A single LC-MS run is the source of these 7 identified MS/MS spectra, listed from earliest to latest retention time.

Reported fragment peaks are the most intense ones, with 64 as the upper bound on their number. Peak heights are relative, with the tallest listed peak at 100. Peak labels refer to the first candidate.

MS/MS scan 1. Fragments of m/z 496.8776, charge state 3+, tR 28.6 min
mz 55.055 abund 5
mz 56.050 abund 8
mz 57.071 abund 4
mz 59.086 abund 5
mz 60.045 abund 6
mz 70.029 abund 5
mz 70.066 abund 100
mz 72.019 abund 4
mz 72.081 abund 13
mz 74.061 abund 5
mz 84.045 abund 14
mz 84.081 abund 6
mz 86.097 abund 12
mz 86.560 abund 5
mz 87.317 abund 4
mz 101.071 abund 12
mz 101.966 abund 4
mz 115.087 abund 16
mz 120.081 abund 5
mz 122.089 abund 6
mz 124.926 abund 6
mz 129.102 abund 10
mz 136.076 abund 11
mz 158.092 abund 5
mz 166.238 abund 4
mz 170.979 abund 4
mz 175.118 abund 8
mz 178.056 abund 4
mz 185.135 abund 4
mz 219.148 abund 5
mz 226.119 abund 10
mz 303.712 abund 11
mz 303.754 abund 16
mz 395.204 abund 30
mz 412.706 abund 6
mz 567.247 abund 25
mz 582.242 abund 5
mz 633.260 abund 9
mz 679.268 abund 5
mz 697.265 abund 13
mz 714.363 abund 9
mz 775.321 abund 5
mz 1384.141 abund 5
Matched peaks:
mz,ion
175.118,y1
395.204,y3
567.247,y5
582.242,b4
697.265,b5
158.092,y1-NH3
633.260,b5-CH4SO
226.119,PQ internal
70.066,immonium P
84.045,immonium Q-NH3
101.071,immonium Q
136.076,immonium Y
Candidates, best first: {"M[+15.9949]RYDDPQGDYGR": "90%"}
Elemental formula: C61H89N19O23S
Order not fixed by the main ion series: M1-D4, P6-Q7, G8-D9, Y10-G11

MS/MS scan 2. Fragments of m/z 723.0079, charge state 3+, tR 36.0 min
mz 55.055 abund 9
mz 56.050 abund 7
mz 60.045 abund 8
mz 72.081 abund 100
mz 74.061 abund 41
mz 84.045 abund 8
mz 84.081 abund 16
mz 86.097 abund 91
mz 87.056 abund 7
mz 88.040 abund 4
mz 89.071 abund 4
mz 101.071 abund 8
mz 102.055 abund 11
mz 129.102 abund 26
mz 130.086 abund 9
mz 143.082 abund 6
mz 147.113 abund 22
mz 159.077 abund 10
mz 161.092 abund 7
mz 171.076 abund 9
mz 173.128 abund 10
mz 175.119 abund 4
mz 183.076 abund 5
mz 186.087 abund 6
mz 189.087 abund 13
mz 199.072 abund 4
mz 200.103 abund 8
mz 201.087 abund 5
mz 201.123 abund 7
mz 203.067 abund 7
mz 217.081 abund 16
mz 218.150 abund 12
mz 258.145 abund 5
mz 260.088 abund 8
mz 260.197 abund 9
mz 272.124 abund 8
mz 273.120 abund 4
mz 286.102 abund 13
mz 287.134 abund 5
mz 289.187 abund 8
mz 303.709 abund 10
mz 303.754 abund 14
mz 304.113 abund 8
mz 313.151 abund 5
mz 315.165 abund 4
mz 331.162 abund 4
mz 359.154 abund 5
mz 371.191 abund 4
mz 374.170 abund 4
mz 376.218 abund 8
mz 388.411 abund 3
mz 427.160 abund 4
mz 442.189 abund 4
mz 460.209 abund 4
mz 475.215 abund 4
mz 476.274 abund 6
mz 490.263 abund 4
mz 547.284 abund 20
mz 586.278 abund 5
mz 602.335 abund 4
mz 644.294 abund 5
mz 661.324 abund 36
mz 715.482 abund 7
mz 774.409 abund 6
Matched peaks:
mz,ion
147.113,y1
74.061,y1++
218.150,y2
289.187,y3
376.218,y4
490.263,y5
547.284,y6
661.324,y7
774.409,y8
189.087,b2
475.215,b5
129.102,y1-H2O
130.086,y1-NH3
201.123,y2-NH3
644.294,y7-NH3
171.076,b2-H2O
272.124,b3-H2O
161.092,a2
143.082,AA internal
159.077,TG internal
186.087,GQ internal
199.072,TD-H2O internal
203.067,SD internal
217.081,TD internal
258.145,SGI internal
260.088,SDG internal
273.120,GQS internal
286.102,TDS-H2O internal
287.134,TGQ internal
304.113,TDS internal
315.165,SIN internal
359.154,SDGV internal
374.170,STGQ internal
60.045,immonium S
72.081,immonium V
84.045,immonium Q-NH3
84.081,immonium K-NH3
86.097,immonium L/I
87.056,immonium N
88.040,immonium D
101.071,immonium Q
Candidates, best first: {"TSTGQSGISDGVTDSINGNSAAK": "90%"}
Elemental formula: C85H143N27O39
Order not fixed by the main ion series: T1-S2, T3-Q5, S6-S15

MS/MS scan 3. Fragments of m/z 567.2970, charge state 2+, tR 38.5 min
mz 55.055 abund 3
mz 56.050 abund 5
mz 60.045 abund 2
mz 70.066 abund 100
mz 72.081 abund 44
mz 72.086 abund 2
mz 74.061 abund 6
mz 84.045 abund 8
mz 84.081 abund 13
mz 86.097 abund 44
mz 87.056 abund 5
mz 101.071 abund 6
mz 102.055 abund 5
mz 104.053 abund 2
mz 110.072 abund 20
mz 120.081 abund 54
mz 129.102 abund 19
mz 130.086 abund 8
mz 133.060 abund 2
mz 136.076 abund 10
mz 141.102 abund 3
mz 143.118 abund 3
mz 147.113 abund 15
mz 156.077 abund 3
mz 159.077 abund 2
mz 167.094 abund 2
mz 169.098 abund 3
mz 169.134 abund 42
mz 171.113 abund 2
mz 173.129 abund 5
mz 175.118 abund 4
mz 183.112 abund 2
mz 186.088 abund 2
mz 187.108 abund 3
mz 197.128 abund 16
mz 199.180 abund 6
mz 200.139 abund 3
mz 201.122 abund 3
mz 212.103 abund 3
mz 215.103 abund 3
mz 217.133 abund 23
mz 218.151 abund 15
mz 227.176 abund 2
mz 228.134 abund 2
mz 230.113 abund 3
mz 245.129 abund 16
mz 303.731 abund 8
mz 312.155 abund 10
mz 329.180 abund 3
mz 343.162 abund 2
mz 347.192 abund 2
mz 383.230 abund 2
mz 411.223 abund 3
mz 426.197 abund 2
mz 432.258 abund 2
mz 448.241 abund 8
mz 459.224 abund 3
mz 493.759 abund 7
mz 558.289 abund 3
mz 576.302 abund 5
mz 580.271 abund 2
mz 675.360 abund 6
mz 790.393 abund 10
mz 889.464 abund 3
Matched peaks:
mz,ion
147.113,y1
218.151,y2
347.192,y3
448.241,y4
576.302,y5
675.360,y6
790.393,y7
889.464,y8
493.759,y9++
245.129,b2
459.224,b4
558.289,b5
129.102,y1-H2O
130.086,y1-NH3
200.139,y2-H2O
201.122,y2-NH3
329.180,y3-H2O
217.133,a2
169.134,PV-CO internal
187.108,VD-CO internal
197.128,PV internal
212.103,QT-H2O internal
215.103,VD internal
228.134,VQ internal
230.113,QT internal
312.155,PVD internal
343.162,DVQ internal
411.223,PVDV internal
70.066,immonium P
72.081,immonium V
74.061,immonium T
84.045,immonium E-H2O
84.081,immonium K-NH3
101.071,immonium Q
102.055,immonium E
120.081,immonium F
Candidates, best first: {"FPVDVQTEAK": "99%"}
Elemental formula: C51H80N12O17
Order not fixed by the main ion series: none

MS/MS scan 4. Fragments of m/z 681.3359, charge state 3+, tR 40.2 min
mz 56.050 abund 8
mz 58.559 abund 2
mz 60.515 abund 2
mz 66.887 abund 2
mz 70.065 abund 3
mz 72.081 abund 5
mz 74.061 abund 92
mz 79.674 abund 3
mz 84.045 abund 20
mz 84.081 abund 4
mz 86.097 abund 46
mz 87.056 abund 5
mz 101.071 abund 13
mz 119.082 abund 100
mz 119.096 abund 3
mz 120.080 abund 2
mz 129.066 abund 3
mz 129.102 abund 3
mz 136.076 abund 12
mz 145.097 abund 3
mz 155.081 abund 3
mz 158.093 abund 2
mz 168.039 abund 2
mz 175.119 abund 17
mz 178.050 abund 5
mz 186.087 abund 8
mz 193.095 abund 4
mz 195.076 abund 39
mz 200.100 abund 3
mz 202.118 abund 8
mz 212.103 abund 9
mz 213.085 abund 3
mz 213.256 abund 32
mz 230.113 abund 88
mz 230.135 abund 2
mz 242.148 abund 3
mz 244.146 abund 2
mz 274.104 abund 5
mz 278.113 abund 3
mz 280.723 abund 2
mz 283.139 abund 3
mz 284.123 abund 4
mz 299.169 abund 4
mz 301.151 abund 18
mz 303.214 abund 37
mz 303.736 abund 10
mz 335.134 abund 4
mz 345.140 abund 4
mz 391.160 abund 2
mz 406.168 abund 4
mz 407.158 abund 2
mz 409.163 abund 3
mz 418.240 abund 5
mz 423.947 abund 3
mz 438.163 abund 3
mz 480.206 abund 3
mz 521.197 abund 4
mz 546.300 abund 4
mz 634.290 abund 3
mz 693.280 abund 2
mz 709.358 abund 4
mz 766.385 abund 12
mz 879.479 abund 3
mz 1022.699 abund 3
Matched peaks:
mz,ion
175.119,y1
303.214,y2
418.240,y3
546.300,y4
709.358,y5
766.385,y6
230.113,b2
301.151,b3
158.093,y1-NH3
212.103,b2-H2O
213.085,b2-NH3
283.139,b3-H2O
284.123,b3-NH3
74.061,a1
202.118,a2
186.087,NA internal
242.148,LQ internal
274.104,TDG internal
278.113,YN internal
299.169,NAL internal
335.134,GYN internal
345.140,ATDG internal
407.158,YQD internal
84.045,immonium Q-NH3
84.081,immonium K-NH3
86.097,immonium L/I
87.056,immonium N
101.071,immonium Q
136.076,immonium Y
Candidates, best first: {"TQATDGYNALQLGYQDKR": "99%"}
Elemental formula: C87H136N26O31
Order not fixed by the main ion series: T1-Q2, T4-L12

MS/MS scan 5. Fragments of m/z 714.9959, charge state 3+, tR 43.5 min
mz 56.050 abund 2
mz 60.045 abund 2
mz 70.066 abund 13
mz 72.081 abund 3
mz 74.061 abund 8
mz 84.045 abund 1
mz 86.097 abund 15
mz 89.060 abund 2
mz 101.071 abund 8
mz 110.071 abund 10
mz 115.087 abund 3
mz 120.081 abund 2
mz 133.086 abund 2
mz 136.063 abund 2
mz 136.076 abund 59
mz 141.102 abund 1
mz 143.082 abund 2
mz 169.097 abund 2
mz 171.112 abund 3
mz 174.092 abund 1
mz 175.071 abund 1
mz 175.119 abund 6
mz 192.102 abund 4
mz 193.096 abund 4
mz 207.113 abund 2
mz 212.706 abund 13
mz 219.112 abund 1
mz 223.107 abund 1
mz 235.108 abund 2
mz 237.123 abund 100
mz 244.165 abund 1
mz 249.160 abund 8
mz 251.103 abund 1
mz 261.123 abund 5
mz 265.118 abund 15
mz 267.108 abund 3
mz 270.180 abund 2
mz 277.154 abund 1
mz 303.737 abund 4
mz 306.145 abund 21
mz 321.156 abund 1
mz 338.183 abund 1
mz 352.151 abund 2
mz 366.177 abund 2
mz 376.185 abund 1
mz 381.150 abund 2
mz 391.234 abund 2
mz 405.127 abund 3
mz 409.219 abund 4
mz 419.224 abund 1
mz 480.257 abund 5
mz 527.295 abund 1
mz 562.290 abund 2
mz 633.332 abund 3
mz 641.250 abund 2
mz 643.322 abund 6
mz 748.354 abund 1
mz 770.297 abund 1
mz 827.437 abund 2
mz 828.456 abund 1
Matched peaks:
mz,ion
175.119,y1
338.183,y2
409.219,y3
480.257,y4
643.322,y5
827.437,y7
265.118,b2
352.151,b3
321.156,y2-NH3
74.061,a1
237.123,a2
115.087,AA-CO internal
141.102,PA-CO internal
143.082,AA internal
169.097,PA internal
175.071,SS internal
207.113,AY-CO internal
223.107,YS-CO internal
235.108,AY internal
251.103,YS internal
267.108,HE internal
306.145,AYA internal
366.177,VHE internal
381.150,HEN internal
405.127,SSDD internal
60.045,immonium S
70.066,immonium P
72.081,immonium V
84.045,immonium E-H2O
86.097,immonium L/I
110.071,immonium H
136.076,immonium Y
Candidates, best first: {"TYSSDDVHENPALAYAAYR": "90%"}
Elemental formula: C94H135N25O33
Order not fixed by the main ion series: T1-Y2, S4-A12, L13-A14

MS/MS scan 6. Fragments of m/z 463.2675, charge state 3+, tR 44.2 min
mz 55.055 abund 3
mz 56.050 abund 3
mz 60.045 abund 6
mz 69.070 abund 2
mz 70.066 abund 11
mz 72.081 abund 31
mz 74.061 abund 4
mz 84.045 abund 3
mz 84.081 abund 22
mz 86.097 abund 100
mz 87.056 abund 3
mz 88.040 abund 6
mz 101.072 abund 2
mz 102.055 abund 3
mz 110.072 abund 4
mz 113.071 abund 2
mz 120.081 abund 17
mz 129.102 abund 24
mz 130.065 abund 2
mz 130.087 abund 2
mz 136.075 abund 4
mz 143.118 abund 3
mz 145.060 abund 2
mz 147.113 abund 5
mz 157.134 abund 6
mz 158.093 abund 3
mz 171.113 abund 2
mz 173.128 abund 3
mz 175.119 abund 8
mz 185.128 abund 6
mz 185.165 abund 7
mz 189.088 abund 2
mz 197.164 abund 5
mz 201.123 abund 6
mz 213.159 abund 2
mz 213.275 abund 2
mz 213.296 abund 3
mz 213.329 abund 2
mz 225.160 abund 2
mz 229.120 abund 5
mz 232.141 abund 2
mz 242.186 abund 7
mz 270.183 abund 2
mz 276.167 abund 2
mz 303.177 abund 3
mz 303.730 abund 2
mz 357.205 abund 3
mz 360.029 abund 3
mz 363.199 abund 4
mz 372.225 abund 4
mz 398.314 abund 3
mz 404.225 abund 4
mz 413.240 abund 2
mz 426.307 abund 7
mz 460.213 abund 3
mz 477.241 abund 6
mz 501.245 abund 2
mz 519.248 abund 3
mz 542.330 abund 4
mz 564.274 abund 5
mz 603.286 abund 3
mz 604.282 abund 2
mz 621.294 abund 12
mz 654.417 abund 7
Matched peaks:
mz,ion
175.119,y1
276.167,y2
363.199,y3
477.241,y4
564.274,y5
621.294,y6
242.186,b2
426.307,b4
654.417,b6
158.093,y1-NH3
460.213,y4-NH3
603.286,y6-H2O
225.160,b2-NH3
398.314,a4
143.118,LG-CO internal
145.060,GS internal
157.134,IA-CO internal
171.113,LG internal
185.128,IA internal
189.088,ST internal
201.123,ID-CO internal
229.120,ID internal
413.240,AIID internal
60.045,immonium S
74.061,immonium T
84.081,immonium K-NH3
86.097,immonium L/I
87.056,immonium N
88.040,immonium D
Candidates, best first: {"KIAIIDLGSNSTR": "99%"}
Elemental formula: C59H106N18O20
Order not fixed by the main ion series: K1-I2, A3-I4, I5-D6

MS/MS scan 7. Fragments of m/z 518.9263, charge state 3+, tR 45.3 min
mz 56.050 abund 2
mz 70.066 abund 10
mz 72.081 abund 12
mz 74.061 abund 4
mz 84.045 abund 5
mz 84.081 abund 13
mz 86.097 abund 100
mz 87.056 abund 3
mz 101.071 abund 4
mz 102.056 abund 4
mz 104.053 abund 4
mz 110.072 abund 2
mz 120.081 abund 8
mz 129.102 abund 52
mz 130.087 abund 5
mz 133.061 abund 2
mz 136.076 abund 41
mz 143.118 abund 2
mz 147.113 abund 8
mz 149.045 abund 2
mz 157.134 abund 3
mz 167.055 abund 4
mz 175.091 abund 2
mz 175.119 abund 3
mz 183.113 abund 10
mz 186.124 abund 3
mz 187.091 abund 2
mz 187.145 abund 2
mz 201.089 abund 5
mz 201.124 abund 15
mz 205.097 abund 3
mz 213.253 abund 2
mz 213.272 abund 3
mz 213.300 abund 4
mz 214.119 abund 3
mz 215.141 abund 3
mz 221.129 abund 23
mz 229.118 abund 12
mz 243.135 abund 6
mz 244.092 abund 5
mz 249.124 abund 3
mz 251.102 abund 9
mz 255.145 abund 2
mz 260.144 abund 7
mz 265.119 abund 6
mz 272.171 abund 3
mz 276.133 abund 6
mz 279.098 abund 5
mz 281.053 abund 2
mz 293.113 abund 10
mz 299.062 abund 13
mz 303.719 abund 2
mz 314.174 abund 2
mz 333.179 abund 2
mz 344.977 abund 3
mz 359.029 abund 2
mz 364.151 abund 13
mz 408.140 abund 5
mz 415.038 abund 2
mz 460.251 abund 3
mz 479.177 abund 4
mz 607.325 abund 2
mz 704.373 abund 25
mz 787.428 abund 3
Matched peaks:
mz,ion
175.119,y1
272.171,y2
460.251,y4
607.325,y5
704.373,y6
229.118,b2
255.145,y2-NH3
201.124,a2
201.089,EA internal
251.102,DY-CO internal
260.144,MK internal
265.119,YE-CO internal
279.098,DY internal
293.113,YE internal
364.151,YEA internal
408.140,DYE internal
479.177,DYEA internal
70.066,immonium P
74.061,immonium T
84.045,immonium E-H2O
84.081,immonium K-NH3
86.097,immonium L/I
102.056,immonium E
104.053,immonium M
120.081,immonium F
136.076,immonium Y
Candidates, best first: {"LDYEAMKPFSTPR": "99%"}
Elemental formula: C70H107N17O21S
Order not fixed by the main ion series: L1-D2, Y3-K7, S10-T11

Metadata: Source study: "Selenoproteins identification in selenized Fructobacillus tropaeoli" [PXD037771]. Organism(s): Fructobacillus tropaeoli. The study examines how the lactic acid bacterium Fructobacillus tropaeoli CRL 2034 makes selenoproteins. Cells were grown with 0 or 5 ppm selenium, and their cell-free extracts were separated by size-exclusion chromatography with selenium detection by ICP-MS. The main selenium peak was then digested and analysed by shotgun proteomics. The sample: strain: CRL 2034; material: cell-free extract; medium: MRSf; time: 24 h growth; extract: size-exclusion chromatography selenium peak fraction, trypsin digest. The proteins were cleaved with trypsin. Measured on Q Exactive HF (HCD).